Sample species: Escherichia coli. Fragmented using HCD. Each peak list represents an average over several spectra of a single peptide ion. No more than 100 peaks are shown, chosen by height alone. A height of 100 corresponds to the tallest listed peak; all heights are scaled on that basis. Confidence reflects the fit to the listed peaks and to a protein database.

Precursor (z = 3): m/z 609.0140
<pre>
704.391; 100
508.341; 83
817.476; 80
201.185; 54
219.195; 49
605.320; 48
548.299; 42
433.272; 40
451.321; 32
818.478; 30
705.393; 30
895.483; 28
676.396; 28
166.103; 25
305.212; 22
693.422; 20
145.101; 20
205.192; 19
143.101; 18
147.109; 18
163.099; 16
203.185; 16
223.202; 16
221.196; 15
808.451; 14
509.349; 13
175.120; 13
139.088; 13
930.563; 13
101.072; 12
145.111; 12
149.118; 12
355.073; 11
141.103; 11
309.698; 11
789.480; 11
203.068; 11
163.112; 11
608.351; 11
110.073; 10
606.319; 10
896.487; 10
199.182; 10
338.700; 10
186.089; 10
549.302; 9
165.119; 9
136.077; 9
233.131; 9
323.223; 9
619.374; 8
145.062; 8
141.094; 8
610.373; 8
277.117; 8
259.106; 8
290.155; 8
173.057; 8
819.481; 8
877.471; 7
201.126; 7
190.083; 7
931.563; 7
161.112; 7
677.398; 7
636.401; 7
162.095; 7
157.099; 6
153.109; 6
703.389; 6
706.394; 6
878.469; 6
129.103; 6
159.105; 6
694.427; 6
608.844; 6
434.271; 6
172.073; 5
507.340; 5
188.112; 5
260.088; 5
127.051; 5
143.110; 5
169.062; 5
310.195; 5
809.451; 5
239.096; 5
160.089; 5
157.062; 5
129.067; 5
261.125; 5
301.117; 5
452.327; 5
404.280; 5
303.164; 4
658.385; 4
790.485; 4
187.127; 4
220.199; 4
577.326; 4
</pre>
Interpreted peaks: b_4 (704.391) | y_2 (508.341) | b_5 (817.476) | b_3 (605.320) | b_2 (548.299) | b_1 (433.272) | y_1 (451.321) | b_5 iso1 (818.478) | b_4 iso1 (705.393) | y_6 (895.483) | y_4-NH3 (676.396) | tag ion (305.212) | y_4 (693.422) | y_5 (808.451) | y_2 iso1 (509.349) | b_6 (930.563) | Imm-Q (101.072) | a_5 (789.480) | int SN(+0.98) (203.068) | b_3 iso1 (606.319) | y_6 iso1 (896.487) | y_4-NH3(2+) (338.700) | int GQ (186.089) | b_2 iso1 (549.302) | y_3-NH3 (619.374) | int N(+0.98)G-CO (145.062) | int N(+0.98)G (173.057) | b_5 iso2 (819.481) | y_6-H2O (877.471) | int IS (201.126) | b_6 iso1 (931.563) | y_4-NH3 iso1 (677.398) | y_3 (636.401) | int GV (157.099) | b_4 iso2 (706.394) | y_6-H2O iso1 (878.469) | int GV-CO (129.103) | y_4 iso1 (694.427) | b_1 iso1 (434.271) | int SN(+0.98)G (260.088) | y_5 iso1 (809.451) | int N(+0.98)GQ (301.117) | y_1 iso1 (452.327) | a_5 iso1 (790.485) | a_3 (577.326)
Potential peptides: {"(+304.21)-QN(+0.98)GVLISN(+0.98)GQGK(+304.21)": "99%"}
PTMs: an iTRAQ 8-plex tag on the N-terminus, deamidation on N2, deamidation on N8 and an iTRAQ 8-plex tag on K12
Formula: C64[13C]14H133N21[15N]2O26
Calculated mass: 1824.0203 Da
Matched intensity: 59%
Cleavages seen: 11 of 11
From protein: Large ribosomal subunit assembly factor BipA (bipA, P0DTT0)
Position in protein: 484-495
Organism: Escherichia coli
Stretches of unproven order: none